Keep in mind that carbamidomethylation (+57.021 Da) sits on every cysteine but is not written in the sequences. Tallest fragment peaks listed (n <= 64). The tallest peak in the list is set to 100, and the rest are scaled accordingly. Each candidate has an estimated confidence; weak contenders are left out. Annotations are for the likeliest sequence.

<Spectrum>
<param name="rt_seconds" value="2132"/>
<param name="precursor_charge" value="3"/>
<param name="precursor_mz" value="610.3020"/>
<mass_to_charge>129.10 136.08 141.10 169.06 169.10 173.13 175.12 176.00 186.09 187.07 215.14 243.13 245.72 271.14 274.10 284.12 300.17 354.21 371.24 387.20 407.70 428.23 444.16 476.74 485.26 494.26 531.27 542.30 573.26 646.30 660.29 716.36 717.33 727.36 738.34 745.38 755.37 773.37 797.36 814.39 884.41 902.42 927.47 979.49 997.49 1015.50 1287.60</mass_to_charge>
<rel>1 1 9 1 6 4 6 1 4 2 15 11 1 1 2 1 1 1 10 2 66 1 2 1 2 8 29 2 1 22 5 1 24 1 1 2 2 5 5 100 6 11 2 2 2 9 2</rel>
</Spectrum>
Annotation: {"int. PA-CO": 141.10, "int. EG-H2O": 169.06, "int. PA": 169.10, "y1": 175.12, "int. EG": 187.07, "a2": 215.14, "b2": 243.13, "int. SGE": 274.10, "int. PAD": 284.12, "int. GK[GG]": 300.17, "y3-NH3": 354.21, "y3": 371.24, "int. GK[GG]S": 387.20, "y7++": 407.70, "int. PADC": 444.16, "y4": 531.27, "b4": 542.30, "y5": 646.30, "y6": 717.33, "y7-NH3": 797.36, "y7": 814.39, "b8-H2O": 884.41, "b8": 902.42, "y8": 927.47, "b9-H2O": 997.49, "b9": 1015.50, "y12": 1287.60}
Candidate peptides:
1) LEGK[GG]SGESLPADCPVR [98%]
Molecular formula: C75H125N23O28S; Monoisotopic mass: 1827.8785 Da; Precursor mass error: +3.1 ppm; Intensity explained: 88%; Backbone bonds with an ion: 9 of 15; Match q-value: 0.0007; Neutral mass: 1827.884 Da

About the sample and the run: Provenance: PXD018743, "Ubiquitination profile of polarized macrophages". Organism: Mus musculus. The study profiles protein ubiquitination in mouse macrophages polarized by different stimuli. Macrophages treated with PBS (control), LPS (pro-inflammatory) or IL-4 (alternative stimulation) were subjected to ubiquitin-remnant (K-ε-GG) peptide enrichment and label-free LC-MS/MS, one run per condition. The sample: material: macrophages; treatment: lipopolysaccharide; extract: K-ε-GG ubiquitin remnant peptide enrichment. Digestion: trypsin. Instrument: Q Exactive; fragmentation: HCD.